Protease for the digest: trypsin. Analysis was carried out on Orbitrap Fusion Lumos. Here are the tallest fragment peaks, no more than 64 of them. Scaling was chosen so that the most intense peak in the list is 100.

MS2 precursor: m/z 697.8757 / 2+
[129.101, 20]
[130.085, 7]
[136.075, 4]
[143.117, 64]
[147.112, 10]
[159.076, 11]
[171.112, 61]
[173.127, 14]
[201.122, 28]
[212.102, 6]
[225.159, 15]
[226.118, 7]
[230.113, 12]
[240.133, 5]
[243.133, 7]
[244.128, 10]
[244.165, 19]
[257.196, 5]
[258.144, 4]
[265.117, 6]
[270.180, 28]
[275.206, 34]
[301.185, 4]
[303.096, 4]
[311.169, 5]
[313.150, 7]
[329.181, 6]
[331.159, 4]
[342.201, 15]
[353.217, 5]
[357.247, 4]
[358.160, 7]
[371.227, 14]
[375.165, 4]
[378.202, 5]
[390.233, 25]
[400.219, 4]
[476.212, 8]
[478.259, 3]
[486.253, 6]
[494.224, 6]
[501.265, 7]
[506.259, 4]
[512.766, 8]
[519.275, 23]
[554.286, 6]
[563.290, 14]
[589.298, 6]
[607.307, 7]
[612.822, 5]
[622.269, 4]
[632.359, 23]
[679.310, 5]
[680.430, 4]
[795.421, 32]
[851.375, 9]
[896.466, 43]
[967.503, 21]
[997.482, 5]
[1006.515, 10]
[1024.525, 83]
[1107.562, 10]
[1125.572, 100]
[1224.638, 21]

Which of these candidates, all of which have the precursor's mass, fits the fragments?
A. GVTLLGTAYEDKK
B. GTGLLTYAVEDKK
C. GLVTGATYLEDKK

C

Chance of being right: 99%
Labelled peaks:
1125.572  y(10)
1024.525  y(9)
143.117  a(2)
171.112  b(2)
896.466  y(7)
275.206  y(2)
795.421  y(6)
270.180  b(3)
201.122  VT internal
390.233  y(3)
632.359  y(5)
519.275  y(4)
1224.638  y(11)
967.503  y(8)
129.101  y(1)-H2O
563.290  y(10)^2
371.227  b(4)
173.127  VT-CO internal
230.113  TGA internal
159.076  TG internal
244.128  DK internal
1006.515  y(9)-H2O
1107.562  y(10)-H2O
147.112  y(1)
512.766  y(9)^2
501.265  y(4)-H2O
130.085  y(1)-NH3
243.133  LE internal
358.160  LED internal
554.286  y(10)-H2O^2
265.117  TY internal
486.253  LEDK internal
212.102  TGA-H2O internal
329.181  VTGA internal
612.822  y(11)^2
378.202  TYL internal
353.217  b(4)-H2O
257.196  y(2)-H2O
240.133  VTG-H2O internal
331.159  TGAT internal
136.075  immonium Y
258.144  VTG internal